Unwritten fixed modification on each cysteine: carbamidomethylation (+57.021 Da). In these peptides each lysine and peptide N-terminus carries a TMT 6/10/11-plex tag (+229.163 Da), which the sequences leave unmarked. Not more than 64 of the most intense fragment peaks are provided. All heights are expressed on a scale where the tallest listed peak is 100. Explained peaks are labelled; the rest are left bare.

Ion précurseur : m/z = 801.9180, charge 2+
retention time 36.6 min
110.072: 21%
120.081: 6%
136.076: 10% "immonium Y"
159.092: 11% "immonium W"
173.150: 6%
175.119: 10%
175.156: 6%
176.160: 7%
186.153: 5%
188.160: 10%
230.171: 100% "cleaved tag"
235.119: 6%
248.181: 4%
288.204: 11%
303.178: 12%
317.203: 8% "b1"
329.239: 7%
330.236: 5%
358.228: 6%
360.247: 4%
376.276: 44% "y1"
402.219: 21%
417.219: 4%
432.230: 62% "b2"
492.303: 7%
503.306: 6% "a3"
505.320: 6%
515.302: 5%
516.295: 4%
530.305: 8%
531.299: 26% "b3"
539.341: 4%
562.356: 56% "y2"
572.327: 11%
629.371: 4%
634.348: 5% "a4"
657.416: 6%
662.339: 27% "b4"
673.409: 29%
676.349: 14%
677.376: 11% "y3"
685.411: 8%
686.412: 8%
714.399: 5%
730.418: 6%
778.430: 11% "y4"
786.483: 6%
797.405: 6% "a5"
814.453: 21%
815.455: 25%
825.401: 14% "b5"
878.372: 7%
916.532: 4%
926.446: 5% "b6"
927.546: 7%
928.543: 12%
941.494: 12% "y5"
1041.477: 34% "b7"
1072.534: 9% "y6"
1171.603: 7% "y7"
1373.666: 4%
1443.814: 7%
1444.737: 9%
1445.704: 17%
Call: SDVMYTDWK
Confidence in the match: 0.99
Alternative assignments: none in contention
Mods: only the fixed ones
Theoretical neutral mass: 1601.8165 Da
Precursor error: +3.1 ppm
Bonds covered: 8 of 8
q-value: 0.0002
Protein match: Alpha-1-acid glycoprotein 2 (ORM2, P19652)
Position in protein: 171-179

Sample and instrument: The sample analysed here came from Homo sapiens. The sample: run type: fraction series; material: synovial tissue; mixed groups: rheumatoid arthritis pools and osteoarthritis pools; extract: high pH reversed-phase peptide fraction. Enzyme used for proteolysis: trypsin. Fragmentation: HCD; instrument: Q Exactive.